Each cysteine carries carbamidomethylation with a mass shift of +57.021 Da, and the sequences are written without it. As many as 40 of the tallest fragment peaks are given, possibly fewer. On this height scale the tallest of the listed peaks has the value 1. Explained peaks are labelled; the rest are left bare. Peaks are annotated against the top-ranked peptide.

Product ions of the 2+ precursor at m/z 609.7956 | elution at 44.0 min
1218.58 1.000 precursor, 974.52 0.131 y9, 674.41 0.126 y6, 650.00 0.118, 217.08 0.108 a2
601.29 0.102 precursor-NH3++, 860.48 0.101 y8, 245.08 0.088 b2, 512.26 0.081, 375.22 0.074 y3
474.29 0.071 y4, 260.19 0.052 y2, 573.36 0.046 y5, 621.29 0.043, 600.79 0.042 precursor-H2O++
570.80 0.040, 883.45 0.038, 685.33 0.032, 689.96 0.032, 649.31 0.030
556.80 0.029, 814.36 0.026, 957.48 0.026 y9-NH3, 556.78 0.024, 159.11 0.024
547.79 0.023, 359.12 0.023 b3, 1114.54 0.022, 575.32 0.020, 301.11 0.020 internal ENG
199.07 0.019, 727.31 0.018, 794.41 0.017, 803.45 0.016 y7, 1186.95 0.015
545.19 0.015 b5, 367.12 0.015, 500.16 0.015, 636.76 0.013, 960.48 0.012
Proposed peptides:
  DENGETVVDLK (0.99)
Elemental formula: C50H83N13O22
Theoretical neutral mass: 1217.5776 Da
Explained intensity: 74%
Cleavages seen: 8 of 10
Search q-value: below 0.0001
From protein: 50S ribosomal protein L15 (CPM_1547, A0A1N5VXA4)
Observed mass: 1217.577 Da

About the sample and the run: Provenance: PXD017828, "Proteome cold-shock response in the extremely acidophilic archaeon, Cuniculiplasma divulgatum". The biological source of the sample is Cuniculiplasma divulgatum. The study asks how the acidophilic archaeon Cuniculiplasma divulgatum responds to a short cold shock. Triplicate exponential cultures grown at 37 °C were split; one half was placed at 0 °C for 3 h while the other half stayed at 37 °C, and intracellular proteomes were compared by label-free quantification. Sample details: strain: S5 (JCM 30642T); material: cells; medium: modified DSMZ medium 88. Protein digestion was performed with trypsin.